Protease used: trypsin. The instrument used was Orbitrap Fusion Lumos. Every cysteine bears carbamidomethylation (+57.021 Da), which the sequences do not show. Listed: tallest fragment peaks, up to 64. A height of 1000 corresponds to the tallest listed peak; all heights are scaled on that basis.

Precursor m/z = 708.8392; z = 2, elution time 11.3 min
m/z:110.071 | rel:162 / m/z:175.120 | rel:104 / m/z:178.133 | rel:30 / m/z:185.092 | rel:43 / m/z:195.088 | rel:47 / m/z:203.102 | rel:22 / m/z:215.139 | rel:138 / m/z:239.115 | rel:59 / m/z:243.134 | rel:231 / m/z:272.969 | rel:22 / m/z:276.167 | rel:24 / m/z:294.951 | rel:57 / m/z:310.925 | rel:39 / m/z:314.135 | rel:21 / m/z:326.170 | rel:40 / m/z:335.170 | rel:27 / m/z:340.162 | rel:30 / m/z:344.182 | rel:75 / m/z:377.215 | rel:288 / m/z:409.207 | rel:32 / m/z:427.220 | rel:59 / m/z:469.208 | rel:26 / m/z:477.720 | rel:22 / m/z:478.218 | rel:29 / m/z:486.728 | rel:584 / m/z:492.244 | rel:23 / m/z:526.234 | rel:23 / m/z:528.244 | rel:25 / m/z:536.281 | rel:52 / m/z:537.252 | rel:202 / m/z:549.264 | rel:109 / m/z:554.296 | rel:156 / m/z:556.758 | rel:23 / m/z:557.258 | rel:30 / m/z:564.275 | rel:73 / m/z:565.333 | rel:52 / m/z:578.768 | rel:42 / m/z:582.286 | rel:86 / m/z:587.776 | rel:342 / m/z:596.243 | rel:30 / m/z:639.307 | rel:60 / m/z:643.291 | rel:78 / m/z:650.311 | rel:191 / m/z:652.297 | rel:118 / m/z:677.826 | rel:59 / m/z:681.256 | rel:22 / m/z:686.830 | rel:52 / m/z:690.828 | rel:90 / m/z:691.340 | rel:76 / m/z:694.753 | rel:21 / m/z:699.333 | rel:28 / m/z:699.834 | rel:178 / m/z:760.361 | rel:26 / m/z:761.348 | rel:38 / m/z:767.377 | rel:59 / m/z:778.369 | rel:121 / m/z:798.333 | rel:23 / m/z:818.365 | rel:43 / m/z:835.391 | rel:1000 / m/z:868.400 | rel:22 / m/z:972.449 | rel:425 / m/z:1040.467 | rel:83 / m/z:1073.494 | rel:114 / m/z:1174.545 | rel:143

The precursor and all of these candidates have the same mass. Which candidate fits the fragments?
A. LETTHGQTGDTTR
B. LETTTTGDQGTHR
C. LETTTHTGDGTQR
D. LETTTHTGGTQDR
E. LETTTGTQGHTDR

A; LETTHGQTGDTTR. For the b and y ions, the match counts are 20 for A, 10 for B, 10 for C, 11 for D and 12 for E.

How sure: 99%
Fragment ions:
110.071 immonium H
175.120 y1
185.092 int(TT-H2O)
195.088 int(HG)
203.102 int(TT)
215.139 a2
239.115 int(TH)
243.134 b2
276.167 y2
326.170 b3-H2O
340.162 int(TTH)
344.182 b3
377.215 y3
427.220 b4-H2O
469.208 int(ETTH)
477.720 y9-H2O(2+)
478.218 y9-NH3(2+)
486.728 y9(2+)
492.244 y4
528.244 y10-H2O(2+)
537.252 y10(2+)
549.264 y5
554.296 a5
564.275 b5-H2O
578.768 y11-H2O(2+)
582.286 b5
587.776 y11(2+)
639.307 b6
643.291 y12-H2O(2+)
650.311 y6
652.297 y12(2+)
699.834 parent-H2O(2+)
760.361 y7-H2O
761.348 y7-NH3
778.369 y7
818.365 y8-NH3
835.391 y8
972.449 y9
1040.467 b10
1073.494 y10
1174.545 y11